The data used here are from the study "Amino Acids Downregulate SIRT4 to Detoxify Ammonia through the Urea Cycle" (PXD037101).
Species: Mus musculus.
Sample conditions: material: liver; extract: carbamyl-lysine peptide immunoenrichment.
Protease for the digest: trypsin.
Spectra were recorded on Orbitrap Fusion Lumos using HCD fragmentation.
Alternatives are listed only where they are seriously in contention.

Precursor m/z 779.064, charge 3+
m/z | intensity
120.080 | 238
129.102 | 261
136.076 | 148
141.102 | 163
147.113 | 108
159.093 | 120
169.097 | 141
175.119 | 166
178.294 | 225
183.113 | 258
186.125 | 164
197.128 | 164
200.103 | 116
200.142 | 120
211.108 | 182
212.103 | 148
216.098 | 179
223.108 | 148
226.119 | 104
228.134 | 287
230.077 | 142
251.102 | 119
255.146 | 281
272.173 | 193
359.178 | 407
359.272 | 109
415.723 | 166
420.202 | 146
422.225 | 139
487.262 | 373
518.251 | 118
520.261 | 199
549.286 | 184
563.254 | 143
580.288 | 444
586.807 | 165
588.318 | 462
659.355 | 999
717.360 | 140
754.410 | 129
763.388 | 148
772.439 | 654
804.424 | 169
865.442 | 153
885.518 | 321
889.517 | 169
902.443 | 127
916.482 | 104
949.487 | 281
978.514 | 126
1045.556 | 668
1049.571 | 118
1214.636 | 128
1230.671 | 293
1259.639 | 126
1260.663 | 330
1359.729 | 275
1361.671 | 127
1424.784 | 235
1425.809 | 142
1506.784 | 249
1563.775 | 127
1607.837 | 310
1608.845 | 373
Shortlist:
1) LNDGSQITFEK[+57.0215]C[+57.0215]LIATGGTPR, 0.90
Modified residues: carbamidomethylation on K11 and carbamidomethylation on C12 | Formula: C99H163N29O34S | Calculated monoisotopic mass: 2334.1638 Da | Share of listed intensity explained: 51% | Bond coverage: 13 of 20 | Species: Mus musculus | Order not fixed by the main ion series: L1-N2, D3-I7, G17-T19
Assigned peaks: {"120.080": "immonium F", "175.119": "y1", "200.142": "a2", "211.108": "b2-NH3", "216.098": "int(SQ)", "228.134": "b2", "230.077": "int(ND)", "255.146": "y2-NH3", "272.173": "y2", "487.262": "y5", "588.318": "y6", "659.355": "y7", "772.439": "y8", "804.424": "y14++", "865.442": "b15-H2O++", "885.518": "y9", "916.482": "y16-NH3++", "1045.556": "y10", "1230.671": "y11", "1359.729": "y12", "1506.784": "y13", "1563.775": "b13", "1607.837": "y14", "1608.845": "y14 13C"}